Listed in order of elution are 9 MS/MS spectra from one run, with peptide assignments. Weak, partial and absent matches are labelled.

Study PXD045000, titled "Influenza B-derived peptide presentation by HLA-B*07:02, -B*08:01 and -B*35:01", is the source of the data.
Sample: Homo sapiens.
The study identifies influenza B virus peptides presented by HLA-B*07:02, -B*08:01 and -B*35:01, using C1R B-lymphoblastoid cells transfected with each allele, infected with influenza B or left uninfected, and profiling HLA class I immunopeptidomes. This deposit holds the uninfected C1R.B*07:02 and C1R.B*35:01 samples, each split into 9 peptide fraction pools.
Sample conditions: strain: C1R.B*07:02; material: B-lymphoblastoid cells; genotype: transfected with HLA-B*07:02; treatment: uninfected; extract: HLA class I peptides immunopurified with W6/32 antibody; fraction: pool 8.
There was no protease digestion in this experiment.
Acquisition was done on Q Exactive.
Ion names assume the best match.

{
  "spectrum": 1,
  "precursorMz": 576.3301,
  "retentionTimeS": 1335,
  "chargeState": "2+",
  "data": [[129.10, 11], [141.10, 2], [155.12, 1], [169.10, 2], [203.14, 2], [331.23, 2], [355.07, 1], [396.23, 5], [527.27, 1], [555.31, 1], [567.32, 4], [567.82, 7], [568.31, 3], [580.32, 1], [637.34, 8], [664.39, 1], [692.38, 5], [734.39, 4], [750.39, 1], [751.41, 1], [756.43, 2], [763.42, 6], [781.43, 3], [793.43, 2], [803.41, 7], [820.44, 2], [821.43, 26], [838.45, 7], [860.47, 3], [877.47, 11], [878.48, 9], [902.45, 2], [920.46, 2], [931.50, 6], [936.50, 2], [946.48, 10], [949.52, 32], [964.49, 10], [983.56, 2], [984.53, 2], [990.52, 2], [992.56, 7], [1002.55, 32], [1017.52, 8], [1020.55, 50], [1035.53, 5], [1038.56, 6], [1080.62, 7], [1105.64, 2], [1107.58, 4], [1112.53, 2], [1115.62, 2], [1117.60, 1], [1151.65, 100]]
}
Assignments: 141.10 (a_2), 169.10 (b_2), 203.14 (y_2), 331.23 (y_3), 396.23 (b_4), 555.31 (y_6-NH3), 567.32 (precursor-H2O++), 567.82 (precursor-NH3++), 580.32 (b_6), 637.34 (b_7), 734.39 (b_8), 756.43 (y_8), 793.43 (a_9), 803.41 (b_9-H2O), 821.43 (b_9), 931.50 (b_10-H2O), 949.52 (b_10), 983.56 (y_10), 1002.55 (b_11-H2O), 1080.62 (y_11), 1151.65 (precursor)
Proposed peptides: {"APARPSGPSKAL": 0.99}
Mods: none | Backbone bonds with an ion: 8 of 11 | Protein's organism: Homo sapiens

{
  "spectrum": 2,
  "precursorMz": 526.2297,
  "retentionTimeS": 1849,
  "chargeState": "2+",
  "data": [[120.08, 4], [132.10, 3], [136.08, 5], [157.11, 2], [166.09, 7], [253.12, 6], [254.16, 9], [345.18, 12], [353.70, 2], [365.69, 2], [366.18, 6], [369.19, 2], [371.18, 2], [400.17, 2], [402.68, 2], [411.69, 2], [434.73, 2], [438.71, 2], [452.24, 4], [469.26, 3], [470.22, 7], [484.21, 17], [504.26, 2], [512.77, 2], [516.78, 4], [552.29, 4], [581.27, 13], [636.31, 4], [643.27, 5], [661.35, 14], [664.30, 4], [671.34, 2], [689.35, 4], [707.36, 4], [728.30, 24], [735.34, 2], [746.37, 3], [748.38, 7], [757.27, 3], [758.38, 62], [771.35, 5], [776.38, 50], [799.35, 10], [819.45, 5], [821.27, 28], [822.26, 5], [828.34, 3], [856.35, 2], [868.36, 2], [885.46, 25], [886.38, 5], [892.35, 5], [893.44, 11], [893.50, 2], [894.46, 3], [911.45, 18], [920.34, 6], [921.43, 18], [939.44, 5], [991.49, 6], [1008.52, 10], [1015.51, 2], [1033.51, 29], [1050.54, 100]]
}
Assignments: 166.09 (y_1), 253.12 (y_2), 254.16 (b_2), 369.19 (b_3), 400.17 (b_7++), 484.21 (b_4), 581.27 (b_5), 664.30 (b_6-CH4SO), 728.30 (b_6), 735.34 (b_7-CH4SO), 771.35 (a_7), 799.35 (b_7), 868.36 (b_8-H2O), 886.38 (b_8)
Proposed peptides: {"RPDDPM(+15.99)ASF": 0.99}
Mods: oxidation on M6 | Backbone bonds with an ion: 7 of 8 | Protein's organism: Homo sapiens

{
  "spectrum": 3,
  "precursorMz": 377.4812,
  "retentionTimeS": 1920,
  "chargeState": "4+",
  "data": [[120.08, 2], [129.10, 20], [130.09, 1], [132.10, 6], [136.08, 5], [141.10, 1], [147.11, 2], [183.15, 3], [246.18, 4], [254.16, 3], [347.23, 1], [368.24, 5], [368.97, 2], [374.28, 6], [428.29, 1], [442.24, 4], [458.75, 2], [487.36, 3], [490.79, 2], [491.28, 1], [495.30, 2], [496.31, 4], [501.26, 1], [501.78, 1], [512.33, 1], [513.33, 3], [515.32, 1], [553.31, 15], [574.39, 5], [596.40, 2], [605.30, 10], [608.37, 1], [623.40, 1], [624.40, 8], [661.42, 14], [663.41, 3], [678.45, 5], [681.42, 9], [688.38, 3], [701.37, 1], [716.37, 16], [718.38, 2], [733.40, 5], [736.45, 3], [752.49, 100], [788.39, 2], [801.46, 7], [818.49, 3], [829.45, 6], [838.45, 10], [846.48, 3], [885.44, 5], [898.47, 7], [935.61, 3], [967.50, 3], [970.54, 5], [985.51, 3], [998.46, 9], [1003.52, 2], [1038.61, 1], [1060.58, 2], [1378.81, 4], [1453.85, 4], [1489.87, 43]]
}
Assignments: 129.10 (y_1-H2O), 130.09 (y_1-NH3), 136.08 (immonium Y), 147.11 (y_1), 246.18 (y_2), 374.28 (y_3), 428.29 (int SLKV), 442.24 (int GRLD), 487.36 (y_4), 501.78 (b_9-H2O++), 553.31 (b_5-NH3), 574.39 (y_5), 661.42 (y_6), 716.37 (b_6-NH3), 733.40 (b_6), 818.49 (a_7), 829.45 (b_7-NH3), 846.48 (b_7), 1003.52 (b_9-NH3), 1378.81 (y_12)
Proposed peptides: {"KGRLDYLSSLKVK": 0.99}
Mods: none | Backbone bonds with an ion: 8 of 12 | Protein's organism: Homo sapiens

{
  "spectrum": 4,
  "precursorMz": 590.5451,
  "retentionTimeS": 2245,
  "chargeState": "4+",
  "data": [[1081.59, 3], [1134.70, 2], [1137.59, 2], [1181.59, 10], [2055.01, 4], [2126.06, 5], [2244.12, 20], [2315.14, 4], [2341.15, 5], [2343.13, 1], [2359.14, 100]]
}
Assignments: 2055.01 (y_17-NH3), 2126.06 (y_18-NH3), 2244.12 (y_19), 2359.14 (precursor)
Proposed peptides: {"DTAGQERFRSLRTPFYRGSD": 0.60}

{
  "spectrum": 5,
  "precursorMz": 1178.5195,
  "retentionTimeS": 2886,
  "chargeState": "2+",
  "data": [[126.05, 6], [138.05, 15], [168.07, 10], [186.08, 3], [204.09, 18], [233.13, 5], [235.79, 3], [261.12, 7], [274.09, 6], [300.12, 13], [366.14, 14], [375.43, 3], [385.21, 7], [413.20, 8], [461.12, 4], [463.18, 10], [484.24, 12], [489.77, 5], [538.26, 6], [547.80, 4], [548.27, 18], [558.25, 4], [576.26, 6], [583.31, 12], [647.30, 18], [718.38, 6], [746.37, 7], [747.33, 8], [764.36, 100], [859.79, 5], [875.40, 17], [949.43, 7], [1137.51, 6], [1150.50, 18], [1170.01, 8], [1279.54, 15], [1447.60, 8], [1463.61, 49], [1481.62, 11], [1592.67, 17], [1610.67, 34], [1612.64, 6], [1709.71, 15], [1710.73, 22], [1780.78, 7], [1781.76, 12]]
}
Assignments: 233.13 (a_2), 261.12 (b_2), 300.12 (int PSD), 413.20 (int PSDI), 463.18 (b_4), 538.26 (y_4), 548.27 (a_5), 558.25 (b_5-H2O), 576.26 (b_5), 747.33 (y_6-NH3), 764.36 (y_6), 875.40 (y_7-NH3), 949.43 (y_8), 1150.50 (y_10), 1170.01 (precursor-NH3++), 1279.54 (y_11), 1447.60 (b_13-NH3), 1592.67 (b_14), 1780.78 (y_15)
Proposed peptides: {"YPSDISVEWESNGQPENNYK": 0.90}
Mods: none | Backbone bonds with an ion: 8 of 19 | Protein's organism: Homo sapiens

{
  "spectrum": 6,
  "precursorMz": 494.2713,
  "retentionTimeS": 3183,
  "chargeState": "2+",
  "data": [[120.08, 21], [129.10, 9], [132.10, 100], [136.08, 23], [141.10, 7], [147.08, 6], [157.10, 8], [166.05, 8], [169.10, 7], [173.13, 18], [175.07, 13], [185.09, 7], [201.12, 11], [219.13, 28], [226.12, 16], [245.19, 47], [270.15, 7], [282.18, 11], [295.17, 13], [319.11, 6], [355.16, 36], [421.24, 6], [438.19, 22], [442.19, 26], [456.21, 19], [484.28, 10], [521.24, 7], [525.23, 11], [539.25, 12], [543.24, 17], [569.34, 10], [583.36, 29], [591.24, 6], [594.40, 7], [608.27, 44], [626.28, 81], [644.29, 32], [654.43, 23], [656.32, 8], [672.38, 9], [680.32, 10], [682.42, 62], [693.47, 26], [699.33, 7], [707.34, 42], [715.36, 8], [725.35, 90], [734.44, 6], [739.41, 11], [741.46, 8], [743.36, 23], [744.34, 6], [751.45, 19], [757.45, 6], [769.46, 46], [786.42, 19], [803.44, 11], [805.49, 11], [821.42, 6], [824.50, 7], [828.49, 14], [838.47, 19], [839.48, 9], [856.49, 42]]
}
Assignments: 132.10 (y_1), 157.10 (a_2), 185.09 (b_2), 245.19 (y_2), 355.16 (int PQE), 442.19 (b_4), 456.21 (int PQET), 525.23 (b_5-H2O), 543.24 (b_5), 626.28 (b_6-H2O), 644.29 (b_6), 656.32 (int PQETTV), 715.36 (a_7), 725.35 (b_7-H2O), 743.36 (b_7), 786.42 (y_7-NH3), 803.44 (y_7)
Proposed peptides: {"SPQETTVLL": 0.99}
Mods: none | Backbone bonds with an ion: 6 of 8 | Protein's organism: Homo sapiens

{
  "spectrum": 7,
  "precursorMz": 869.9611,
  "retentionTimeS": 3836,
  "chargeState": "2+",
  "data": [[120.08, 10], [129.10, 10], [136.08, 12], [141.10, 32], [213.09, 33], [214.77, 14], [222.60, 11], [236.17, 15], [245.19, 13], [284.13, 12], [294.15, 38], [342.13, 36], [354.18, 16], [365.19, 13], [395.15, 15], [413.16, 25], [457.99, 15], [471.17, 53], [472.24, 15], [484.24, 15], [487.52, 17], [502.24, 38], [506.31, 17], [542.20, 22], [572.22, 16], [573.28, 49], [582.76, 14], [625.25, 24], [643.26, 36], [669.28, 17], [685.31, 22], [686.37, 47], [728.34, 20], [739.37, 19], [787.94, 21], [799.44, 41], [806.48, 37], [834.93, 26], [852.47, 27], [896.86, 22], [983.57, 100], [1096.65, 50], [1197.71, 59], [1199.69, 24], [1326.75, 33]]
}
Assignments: 141.10 (a_2), 213.09 (int PD), 284.13 (b_3), 294.15 (y_2), 342.13 (int PDE), 365.19 (y_3), 395.15 (b_4-H2O), 413.16 (b_4), 471.17 (int PDEE), 484.24 (y_4-H2O), 502.24 (y_4), 542.20 (b_5), 572.22 (int PDEET), 573.28 (y_5), 625.25 (b_6-H2O), 643.26 (b_6), 685.31 (int PDEETL), 686.37 (y_6), 799.44 (y_7), 983.57 (y_9), 1096.65 (y_10), 1197.71 (y_11), 1326.75 (y_12)
Proposed peptides: {"APDEETLIALLAHAKM(+15.99)": 0.90}
Mods: oxidation on M16 | Backbone bonds with an ion: 11 of 15 | Protein's organism: Homo sapiens

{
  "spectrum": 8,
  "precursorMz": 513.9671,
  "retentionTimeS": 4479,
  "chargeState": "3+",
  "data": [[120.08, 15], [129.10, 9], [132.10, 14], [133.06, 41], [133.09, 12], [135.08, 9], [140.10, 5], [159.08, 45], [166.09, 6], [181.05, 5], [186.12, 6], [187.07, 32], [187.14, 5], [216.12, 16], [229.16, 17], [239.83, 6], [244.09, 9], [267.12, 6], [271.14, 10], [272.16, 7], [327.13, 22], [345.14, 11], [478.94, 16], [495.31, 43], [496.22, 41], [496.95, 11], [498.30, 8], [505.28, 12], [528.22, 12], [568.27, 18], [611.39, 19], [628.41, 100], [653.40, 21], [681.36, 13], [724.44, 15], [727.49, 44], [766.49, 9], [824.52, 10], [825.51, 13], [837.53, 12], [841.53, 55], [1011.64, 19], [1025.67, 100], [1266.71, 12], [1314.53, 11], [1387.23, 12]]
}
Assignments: 133.06 (y_1), 159.08 (a_2), 187.07 (b_2), 244.09 (b_3), 272.16 (int GTI), 327.13 (b_4-H2O), 345.14 (b_4), 498.30 (y_4-NH3), 568.27 (b_7-H2O), 611.39 (y_5-NH3), 628.41 (y_5), 681.36 (b_8-H2O), 727.49 (y_6), 841.53 (y_7), 1011.64 (y_9)
Proposed peptides: {"DAGTIAGLNVLRIIN": 0.99}
Mods: none | Backbone bonds with an ion: 8 of 14 | Protein's organism: Homo sapiens

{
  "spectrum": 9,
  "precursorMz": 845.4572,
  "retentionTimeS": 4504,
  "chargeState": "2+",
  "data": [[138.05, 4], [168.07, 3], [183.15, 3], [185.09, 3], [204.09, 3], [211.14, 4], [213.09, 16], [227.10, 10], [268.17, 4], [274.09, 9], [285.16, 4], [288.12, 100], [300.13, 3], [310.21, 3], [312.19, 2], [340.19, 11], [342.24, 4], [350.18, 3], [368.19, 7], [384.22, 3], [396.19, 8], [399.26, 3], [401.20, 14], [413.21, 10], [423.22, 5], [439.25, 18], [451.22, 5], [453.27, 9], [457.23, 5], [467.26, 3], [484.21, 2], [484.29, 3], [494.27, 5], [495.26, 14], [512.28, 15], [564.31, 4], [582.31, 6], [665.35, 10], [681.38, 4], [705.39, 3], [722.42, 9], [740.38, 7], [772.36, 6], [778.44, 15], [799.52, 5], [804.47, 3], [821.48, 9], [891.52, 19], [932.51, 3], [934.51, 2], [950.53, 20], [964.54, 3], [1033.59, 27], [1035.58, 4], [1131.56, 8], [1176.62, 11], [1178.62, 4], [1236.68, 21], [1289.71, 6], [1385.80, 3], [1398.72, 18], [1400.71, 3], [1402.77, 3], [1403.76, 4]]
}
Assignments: 183.15 (int PI-CO), 185.09 (int PD-CO), 211.14 (int PI), 213.09 (int PD), 227.10 (int EP), 285.16 (int NGI), 288.12 (y_3), 300.13 (b_3), 310.21 (int IVP), 340.19 (int PEI), 384.22 (int NGIV), 396.19 (b_4-NH3), 401.20 (y_4), 413.21 (b_4), 439.25 (int PIVE), 453.27 (int PEIL), 484.29 (a_5), 494.27 (b_5-H2O), 495.26 (b_5-NH3), 512.28 (b_5), 665.35 (int PIVEPE), 705.39 (b_7-NH3), 722.42 (b_7), 740.38 (y_7), 804.47 (b_8-NH3), 821.48 (b_8), 932.51 (b_9-H2O), 950.53 (b_9), 1176.62 (b_11), 1178.62 (y_11), 1289.71 (b_12)
Proposed peptides: {"QNGIVPIVEPEILPDG": 0.99}
Mods: none | Backbone bonds with an ion: 9 of 15